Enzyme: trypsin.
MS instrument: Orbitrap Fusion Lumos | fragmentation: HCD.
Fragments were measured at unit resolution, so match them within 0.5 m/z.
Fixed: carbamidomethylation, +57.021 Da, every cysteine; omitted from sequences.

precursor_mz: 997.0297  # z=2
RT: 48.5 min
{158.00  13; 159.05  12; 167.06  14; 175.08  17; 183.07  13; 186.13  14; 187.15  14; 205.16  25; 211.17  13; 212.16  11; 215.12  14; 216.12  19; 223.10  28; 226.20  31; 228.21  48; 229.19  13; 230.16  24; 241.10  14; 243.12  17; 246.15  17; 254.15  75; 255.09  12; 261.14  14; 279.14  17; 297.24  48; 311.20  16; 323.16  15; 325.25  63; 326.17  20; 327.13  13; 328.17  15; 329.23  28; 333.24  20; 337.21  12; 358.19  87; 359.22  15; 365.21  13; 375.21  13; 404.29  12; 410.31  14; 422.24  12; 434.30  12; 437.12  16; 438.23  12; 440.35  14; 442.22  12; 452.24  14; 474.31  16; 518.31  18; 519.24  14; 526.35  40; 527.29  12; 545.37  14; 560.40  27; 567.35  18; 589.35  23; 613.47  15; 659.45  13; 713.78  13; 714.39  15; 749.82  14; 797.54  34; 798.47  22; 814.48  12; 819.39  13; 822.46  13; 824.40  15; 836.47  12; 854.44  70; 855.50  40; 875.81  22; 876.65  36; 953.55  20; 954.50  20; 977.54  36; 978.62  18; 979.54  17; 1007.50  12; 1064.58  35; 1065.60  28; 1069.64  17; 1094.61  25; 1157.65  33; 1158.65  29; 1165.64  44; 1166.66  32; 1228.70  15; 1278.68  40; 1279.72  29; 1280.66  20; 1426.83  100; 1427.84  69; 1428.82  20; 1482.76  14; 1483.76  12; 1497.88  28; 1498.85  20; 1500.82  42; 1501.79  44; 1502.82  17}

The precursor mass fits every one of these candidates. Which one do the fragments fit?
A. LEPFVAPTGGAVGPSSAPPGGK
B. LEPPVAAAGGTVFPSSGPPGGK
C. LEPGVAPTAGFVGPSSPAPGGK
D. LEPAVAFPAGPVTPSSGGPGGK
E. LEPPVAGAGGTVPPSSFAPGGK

Which one? C, LEPGVAPTAGFVGPSSPAPGGK.

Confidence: 0.99
What each peak is:
261.14	y3
358.19	y4
526.35	y6
613.47	y7
797.54	y9
854.44	y10
953.55	y11
1157.65	y13
1228.70	y14
1426.83	y16
1497.88	y17
243.12	b2
567.35	b6
836.47	b9
186.13	y2-H2O
215.12	a2
359.22	y4 isotope
527.29	y6 isotope
798.47	y9 isotope
855.50	y10 isotope
1158.65	y13 isotope
1427.84	y16 isotope
1498.85	y17 isotope